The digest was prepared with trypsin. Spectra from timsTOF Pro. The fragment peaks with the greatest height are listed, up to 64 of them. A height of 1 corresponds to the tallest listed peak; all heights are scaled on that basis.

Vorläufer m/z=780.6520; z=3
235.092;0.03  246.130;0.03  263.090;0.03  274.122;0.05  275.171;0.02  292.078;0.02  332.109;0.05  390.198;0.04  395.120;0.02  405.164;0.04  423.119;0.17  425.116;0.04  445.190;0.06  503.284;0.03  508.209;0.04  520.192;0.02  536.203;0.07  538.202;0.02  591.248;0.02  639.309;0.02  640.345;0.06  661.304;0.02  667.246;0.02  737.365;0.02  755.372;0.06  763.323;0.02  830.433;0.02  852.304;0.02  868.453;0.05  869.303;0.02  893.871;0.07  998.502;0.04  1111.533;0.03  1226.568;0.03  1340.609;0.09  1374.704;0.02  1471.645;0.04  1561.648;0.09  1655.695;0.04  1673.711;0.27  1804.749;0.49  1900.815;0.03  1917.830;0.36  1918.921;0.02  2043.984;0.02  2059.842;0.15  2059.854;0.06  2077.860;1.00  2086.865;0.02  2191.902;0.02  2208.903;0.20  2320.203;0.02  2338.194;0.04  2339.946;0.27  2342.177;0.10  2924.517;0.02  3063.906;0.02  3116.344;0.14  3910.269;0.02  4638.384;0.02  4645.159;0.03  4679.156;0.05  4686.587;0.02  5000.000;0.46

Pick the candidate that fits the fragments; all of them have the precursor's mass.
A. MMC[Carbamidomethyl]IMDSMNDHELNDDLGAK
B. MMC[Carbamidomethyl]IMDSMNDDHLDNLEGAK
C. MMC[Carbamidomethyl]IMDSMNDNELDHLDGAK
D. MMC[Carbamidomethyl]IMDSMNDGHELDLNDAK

Answer: C
b and y ions matched in the spectrum: 16 for A, 15 for B, 20 for C and 14 for D.

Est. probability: 0.99
Ions assigned: 235.09 is a2 | 263.09 is b2 | 274.12 is int. C[Carbamidomethyl]I | 275.17 is y3 | 292.08 is int. MC[Carbamidomethyl] | 390.20 is y4 | 395.12 is a3 | 405.16 is int. MC[Carbamidomethyl]I | 423.12 is b3 | 503.28 is y5 | 508.21 is a4 | 520.19 is int. C[Carbamidomethyl]IMD | 536.20 is b4 | 640.35 is y6 | 667.25 is b5 | 737.37 is y7-H2O | 755.37 is y7 | 868.45 is y8 | 869.30 is b7 | 893.87 is y16-H2O^2 | 1111.53 is y10 | 1226.57 is y11 | 1340.61 is y12 | 1471.65 is y13 | 1655.70 is y15-H2O | 1673.71 is y15 | 1804.75 is y16 | 1900.82 is y17-NH3 | 1917.83 is y17 | 2059.85 is y18-H2O | 2077.86 is y18 | 2208.90 is y19 | 2339.95 is p